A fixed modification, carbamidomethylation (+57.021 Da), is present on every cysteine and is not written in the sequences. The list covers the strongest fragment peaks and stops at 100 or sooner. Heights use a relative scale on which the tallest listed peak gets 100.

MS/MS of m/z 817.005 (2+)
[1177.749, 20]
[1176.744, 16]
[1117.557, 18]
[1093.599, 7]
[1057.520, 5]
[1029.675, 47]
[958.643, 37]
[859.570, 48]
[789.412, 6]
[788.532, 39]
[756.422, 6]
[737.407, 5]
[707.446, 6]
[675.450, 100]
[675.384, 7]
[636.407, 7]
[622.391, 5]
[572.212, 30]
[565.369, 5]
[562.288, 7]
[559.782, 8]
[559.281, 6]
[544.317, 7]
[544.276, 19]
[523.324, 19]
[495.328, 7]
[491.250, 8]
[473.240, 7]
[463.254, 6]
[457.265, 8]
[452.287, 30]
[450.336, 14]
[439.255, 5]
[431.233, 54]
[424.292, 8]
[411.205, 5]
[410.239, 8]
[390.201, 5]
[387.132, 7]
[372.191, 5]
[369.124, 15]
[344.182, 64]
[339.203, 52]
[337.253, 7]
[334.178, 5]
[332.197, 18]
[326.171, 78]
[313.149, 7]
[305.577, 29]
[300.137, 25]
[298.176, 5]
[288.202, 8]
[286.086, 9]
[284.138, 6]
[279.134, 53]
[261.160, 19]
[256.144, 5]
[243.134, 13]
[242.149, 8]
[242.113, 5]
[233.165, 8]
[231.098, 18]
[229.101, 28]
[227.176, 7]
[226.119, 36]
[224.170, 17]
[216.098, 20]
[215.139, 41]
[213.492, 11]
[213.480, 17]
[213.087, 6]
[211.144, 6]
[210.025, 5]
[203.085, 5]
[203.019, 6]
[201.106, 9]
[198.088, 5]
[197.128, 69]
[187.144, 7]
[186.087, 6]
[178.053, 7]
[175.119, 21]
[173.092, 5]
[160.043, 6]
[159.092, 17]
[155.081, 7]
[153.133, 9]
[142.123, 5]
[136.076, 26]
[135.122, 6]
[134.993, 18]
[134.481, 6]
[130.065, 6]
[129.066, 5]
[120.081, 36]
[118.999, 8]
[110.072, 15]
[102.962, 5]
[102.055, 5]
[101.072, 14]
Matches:
  ITELFAVALPQLLAK[Label:13C(6)] (confident, 99%)
Mods: a heavy SILAC label on K15; Calculated mass: 1631.9958 Da; Explained intensity: 52%; Bond coverage: 12 of 14; Taxon: Mus musculus; Neutral mass: 1631.995 Da
Identified fragments: 153.133 y1; 224.170 y2; 337.253 y3; 450.336 y4; 675.450 y6; 788.532 y7; 859.570 y8; 958.643 y9; 1029.675 y10; 1176.744 y11; 215.139 b2; 344.182 b3; 457.265 b4; 135.122 y1-H2O; 197.128 b2-H2O; 326.171 b3-H2O; 439.255 b4-H2O; 756.422 b7-H2O; 187.144 a2; 242.149 internal AVA; 332.197 internal LFA; 339.203 internal LPQ; 372.191 internal ELF-H2O; 390.201 internal ELF; 410.239 internal ALPQ; 452.287 internal LPQL; 491.250 internal TELF; 523.324 internal PQLLA; 101.072 imm(Q); 102.055 imm(E); 120.081 imm(F); 1177.749 y11 isotope

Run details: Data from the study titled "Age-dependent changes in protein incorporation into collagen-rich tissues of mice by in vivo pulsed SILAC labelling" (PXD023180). Derived from Mus musculus. The sample: treatment: pulsed SILAC heavy lysine diet. Digestion protease: trypsin. Spectra were acquired by HCD fragmentation.